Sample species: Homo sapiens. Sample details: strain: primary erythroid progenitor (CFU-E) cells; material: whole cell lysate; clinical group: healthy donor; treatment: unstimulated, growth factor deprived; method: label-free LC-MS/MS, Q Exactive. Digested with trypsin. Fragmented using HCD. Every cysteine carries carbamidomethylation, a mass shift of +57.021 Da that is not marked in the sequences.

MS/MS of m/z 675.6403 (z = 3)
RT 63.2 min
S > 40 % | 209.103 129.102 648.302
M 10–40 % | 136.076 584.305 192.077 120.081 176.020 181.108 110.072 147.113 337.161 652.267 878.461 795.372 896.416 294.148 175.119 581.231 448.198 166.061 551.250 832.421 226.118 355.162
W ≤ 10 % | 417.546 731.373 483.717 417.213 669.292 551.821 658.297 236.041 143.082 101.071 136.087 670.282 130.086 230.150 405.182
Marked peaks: y1 +K at 147.113; y2 +M[Oxidation] at 294.148; y4 +QE at 551.250; y5 +P at 648.302; y6 +F at 795.372; y7 +T at 896.416; b2 +AH at 209.103; b3 +Q at 337.161; b5 +ED at 581.231; b6 +A at 652.267; b8++ +KD at 448.198; b9++ +A at 483.717; y1-H2O at 129.102; y1-NH3 at 130.086; y2-CH4SO at 230.150; y3-H2O at 405.182; y5-CH4SO at 584.305; y6-CH4SO at 731.373; y7-CH4SO at 832.421; a2 at 181.108; internal PQ at 226.118; internal PQE at 355.162; immonium Q at 101.071; immonium H at 110.072; immonium F at 120.081; immonium Y at 136.076
Rank 1: AHQEDAKDAYTFPQEM[Oxidation]K
ID confidence: very strong, 99%
Chemical formula: C87H129N23O31S
Monoisotopic mass: 2023.8946 Da
Precursor error: +2.2 ppm
Organism: Homo sapiens
Neutral mass: 2023.899 Da